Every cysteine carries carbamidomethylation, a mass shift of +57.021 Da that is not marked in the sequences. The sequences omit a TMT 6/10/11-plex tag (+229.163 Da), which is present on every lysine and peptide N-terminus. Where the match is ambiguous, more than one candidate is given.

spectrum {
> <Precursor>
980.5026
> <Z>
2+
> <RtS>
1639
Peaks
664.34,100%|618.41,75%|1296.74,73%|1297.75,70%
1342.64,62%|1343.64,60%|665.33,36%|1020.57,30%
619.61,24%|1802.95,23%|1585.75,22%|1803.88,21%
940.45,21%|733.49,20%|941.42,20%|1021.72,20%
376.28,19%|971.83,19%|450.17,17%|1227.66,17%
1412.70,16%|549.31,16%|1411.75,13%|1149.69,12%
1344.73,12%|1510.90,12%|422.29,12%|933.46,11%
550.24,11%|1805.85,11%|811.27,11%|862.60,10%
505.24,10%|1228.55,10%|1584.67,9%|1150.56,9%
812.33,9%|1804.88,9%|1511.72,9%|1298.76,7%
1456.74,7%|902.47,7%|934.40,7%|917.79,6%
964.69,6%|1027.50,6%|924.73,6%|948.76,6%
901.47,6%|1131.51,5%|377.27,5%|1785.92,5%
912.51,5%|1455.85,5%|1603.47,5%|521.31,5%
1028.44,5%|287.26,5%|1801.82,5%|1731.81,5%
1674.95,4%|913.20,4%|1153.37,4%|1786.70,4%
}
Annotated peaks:
376.28	y1
505.24	y2
618.41	y3
733.49	y4
862.60	y5
933.46	y6
1020.57	y7
1149.69	y8
1296.74	y9
1411.75	y10
1510.90	y11
287.26	b1
450.17	b2
549.31	b3
664.34	b4
940.45	b6
1027.50	b7
1227.66	b9
1342.64	b10
1455.85	b11
1584.67	b12
1131.51	y8-H2O
422.29	a2
521.31	a3
912.51	a6
971.83	p-H2O 2+
377.27	y1 isotope
665.33	b4 isotope
934.40	y6 isotope
1021.72	y7 isotope
1028.44	b7 isotope
1150.56	y8 isotope
1228.55	b9 isotope
1297.75	y9 isotope
1343.64	b10 isotope
1511.72	y11 isotope
ID: GYVDFESAEDLEK
Probability correct: 99%
Lower-ranked matches: none in contention
Formula: C82[13C]8H136N16[15N]2O30
Matched intensity: 75%
Bond coverage: 12 of 12
Protein: Nucleolin (NCL, P19338)
Species: Homo sapiens
Order not shown by the fragments: none

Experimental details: Sample source (organism): Homo sapiens. Enzyme: trypsin. Instrument: Orbitrap Fusion; fragmentation: CID. Fragment m/z values are accurate only to about 0.5.